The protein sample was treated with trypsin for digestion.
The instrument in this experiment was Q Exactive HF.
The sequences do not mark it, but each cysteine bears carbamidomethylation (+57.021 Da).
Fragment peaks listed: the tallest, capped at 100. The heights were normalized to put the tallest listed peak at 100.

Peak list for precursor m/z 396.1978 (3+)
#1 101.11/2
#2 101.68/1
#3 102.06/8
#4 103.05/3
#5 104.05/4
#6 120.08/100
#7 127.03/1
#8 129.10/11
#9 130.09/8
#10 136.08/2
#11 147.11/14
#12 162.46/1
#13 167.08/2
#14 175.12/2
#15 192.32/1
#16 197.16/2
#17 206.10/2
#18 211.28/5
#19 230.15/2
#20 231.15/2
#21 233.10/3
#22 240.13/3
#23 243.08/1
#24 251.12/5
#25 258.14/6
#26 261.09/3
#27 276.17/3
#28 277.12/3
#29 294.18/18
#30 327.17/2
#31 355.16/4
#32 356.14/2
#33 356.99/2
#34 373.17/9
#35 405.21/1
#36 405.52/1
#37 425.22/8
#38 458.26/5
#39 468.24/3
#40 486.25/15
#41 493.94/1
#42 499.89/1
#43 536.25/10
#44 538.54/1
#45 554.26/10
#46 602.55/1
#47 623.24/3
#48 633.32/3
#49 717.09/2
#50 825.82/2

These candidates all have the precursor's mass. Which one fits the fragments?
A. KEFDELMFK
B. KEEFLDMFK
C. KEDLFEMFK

C = KEDLFEMFK. b and y ion matches: 5 for A, 5 for B and 8 for C.

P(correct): 99%
Assignments: 101.11 = a1, 102.06 = imm(E), 104.05 = imm(M), 120.08 = imm(F), 129.10 = y1-H2O, 130.09 = y1-NH3, 147.11 = y1, 230.15 = a2, 233.10 = EM-CO internal, 240.13 = b2-H2O, 243.08 = EM-H2O internal, 258.14 = b2, 261.09 = EM internal, 276.17 = y2-H2O, 277.12 = FE internal, 294.18 = y2, 355.16 = b3-H2O, 356.14 = b3-NH3, 373.17 = b3, 425.22 = y3, 458.26 = a4, 468.24 = b4-H2O, 486.25 = b4, 536.25 = y4-H2O, 554.26 = y4, 633.32 = b5